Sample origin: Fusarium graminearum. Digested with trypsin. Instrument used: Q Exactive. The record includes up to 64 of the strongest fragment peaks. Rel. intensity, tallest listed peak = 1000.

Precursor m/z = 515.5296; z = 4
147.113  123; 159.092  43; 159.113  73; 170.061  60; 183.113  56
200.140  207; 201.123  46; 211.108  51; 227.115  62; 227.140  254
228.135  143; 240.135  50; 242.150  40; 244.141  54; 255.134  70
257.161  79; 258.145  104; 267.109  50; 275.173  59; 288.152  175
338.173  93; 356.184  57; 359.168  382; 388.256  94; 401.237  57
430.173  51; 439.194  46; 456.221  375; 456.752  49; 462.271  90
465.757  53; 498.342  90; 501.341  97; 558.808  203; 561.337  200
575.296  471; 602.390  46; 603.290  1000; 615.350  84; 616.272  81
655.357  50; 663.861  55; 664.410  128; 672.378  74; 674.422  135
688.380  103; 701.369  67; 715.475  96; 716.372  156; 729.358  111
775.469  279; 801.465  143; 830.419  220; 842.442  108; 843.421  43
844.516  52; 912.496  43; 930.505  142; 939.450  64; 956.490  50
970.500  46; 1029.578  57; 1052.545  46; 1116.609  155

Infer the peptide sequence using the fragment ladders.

The neutral mass is 2058.089 Da for the 4+ precursor at m/z 515.5296.

y series read C-terminus first; origin at water plus a proton (19.018):
y1 147.113: +128.095 = K
y2 275.173: +128.060 = Q
y3 388.256: +113.083 = L/I
y4 501.341: +113.085 = L/I
y5 664.410: +163.069 = Y
y6 801.465: +137.055 = H
y7 930.505: +129.040 = E
y8 1029.578: +99.073 = V
y9 1116.609: +87.031 = S
Whole peptide (MH+) minus the last y ion: 942.49 = an unassigned stretch

b series, N-terminal end first, starting from the mass of a proton (1.007):
b2 244.141: +243.134 = possibly D + K, or R + S (order not shown)
b3 359.168: +115.027 = D
b4 456.221: +97.053 = P
b5 603.290: +147.069 = F
b6 716.372: +113.082 = L/I
b7 830.419: +114.047 = N

From b 830.419, y 1116.609 and the neutral mass: 113.08 = L/I

Combined: <gap 243.134>DPFLNLSVEHYLLQK. These steps give only the mass of each gap. Any L could be I.

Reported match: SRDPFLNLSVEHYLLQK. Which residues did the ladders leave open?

243.134 = SR (calculated 243.133)
The whole peptide comes to 2058.090 Da, against 2058.089 measured.

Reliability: very high, 99%
What each peak is: 603.29 [b5]; 575.30 [a5]; 359.17 [b3]; 456.22 [b4]; 830.42 [b7]; 200.14 [internal LN-CO]; 558.81 [y9++]; 716.37 [b6]; 1116.61 [y9]; 228.14 [internal LN]; 801.47 [y6]; 930.51 [y7]; 664.41 [y5]; 147.11 [y1]; 258.15 [y2-NH3]; 688.38 [a6]; 501.34 [y4]; 388.26 [y3]; 615.35 [y10++]; 257.16 [y2-H2O]; 672.38 [y11++]; 227.12 [b2-NH3]; 275.17 [y2]; 1029.58 [y8]; 401.24 [y6++]; 183.11 [internal LS-H2O]; 663.86 [y11-NH3++]; 244.14 [b2]; 465.76 [y7++]; 430.17 [internal EHY]; 267.11 [internal EH]; 456.75 [y7-H2O++]; 201.12 [internal LS]; 439.19 [b4-NH3]; 912.50 [y7-H2O]; 242.15 [internal LQ]